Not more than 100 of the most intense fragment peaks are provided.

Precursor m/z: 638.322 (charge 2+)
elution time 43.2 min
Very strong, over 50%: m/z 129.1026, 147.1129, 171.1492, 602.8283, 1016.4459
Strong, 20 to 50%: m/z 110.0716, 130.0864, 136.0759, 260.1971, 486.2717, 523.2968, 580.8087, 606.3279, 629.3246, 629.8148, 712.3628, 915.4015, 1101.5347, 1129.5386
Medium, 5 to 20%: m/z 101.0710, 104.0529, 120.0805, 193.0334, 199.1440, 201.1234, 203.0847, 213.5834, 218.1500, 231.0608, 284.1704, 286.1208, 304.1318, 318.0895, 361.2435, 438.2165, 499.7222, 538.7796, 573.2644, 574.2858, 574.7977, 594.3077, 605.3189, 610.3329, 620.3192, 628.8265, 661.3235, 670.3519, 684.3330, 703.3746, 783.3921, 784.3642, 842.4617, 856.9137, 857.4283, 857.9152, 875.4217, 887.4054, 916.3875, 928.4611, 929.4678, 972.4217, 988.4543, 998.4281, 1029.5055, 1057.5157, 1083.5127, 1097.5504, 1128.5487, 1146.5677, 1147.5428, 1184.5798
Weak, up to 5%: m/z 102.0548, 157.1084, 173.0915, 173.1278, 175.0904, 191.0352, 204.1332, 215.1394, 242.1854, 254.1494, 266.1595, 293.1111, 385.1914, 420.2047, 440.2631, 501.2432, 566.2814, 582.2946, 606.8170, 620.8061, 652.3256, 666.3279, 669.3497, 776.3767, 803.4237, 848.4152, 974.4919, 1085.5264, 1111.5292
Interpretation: DDSVRPNMTLK
Match probability: 99%
Mods: none
Molecular formula: C52H90N16O19S
Monoisotopic mass: 1274.6289 Da
Explained intensity: 48%
Bonds covered: 9 of 10
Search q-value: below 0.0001
Species: Mus musculus
Stretches of unproven order: V4-R5
Labelled peaks: 104.0529 -> immonium M; 129.1026 -> y1-H2O; 130.0864 -> y1-NH3; 147.1129 -> y1; 231.0608 -> b2; 242.1854 -> y2-H2O; 260.1971 -> y2; 318.0895 -> b3; 361.2435 -> y3; 440.2631 -> int(SVRP); 499.7222 -> b9-H2O++; 523.2968 -> y9++; 573.2644 -> b5; 580.8087 -> y10++; 606.3279 -> y5; 629.3246 -> parent-H2O++; 629.8148 -> parent-NH3++; 703.3746 -> y6; 784.3642 -> b7; 842.4617 -> y7-NH3; 887.4054 -> a8; 915.4015 -> b8; 988.4543 -> a9; 998.4281 -> b9-H2O; 1016.4459 -> b9; 1101.5347 -> a10; 1111.5292 -> b10-H2O; 1129.5386 -> b10
Probable second peptide in the scan: MATVYPEPQNK [z=2] - 203.0847 -> b2; 304.1318 -> b3; 712.3628 -> y6; 875.4217 -> y7; 974.4919 -> y8

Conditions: Sample: Mus musculus. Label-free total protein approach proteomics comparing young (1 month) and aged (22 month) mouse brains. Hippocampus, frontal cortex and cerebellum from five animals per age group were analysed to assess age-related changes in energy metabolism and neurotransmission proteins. Sample details: strain: C57BL/10J; extract: SDS lysate, MED FASP LysC and trypsin digest. Proteolytic enzyme: trypsin. Acquisition: HCD on Q Exactive HF.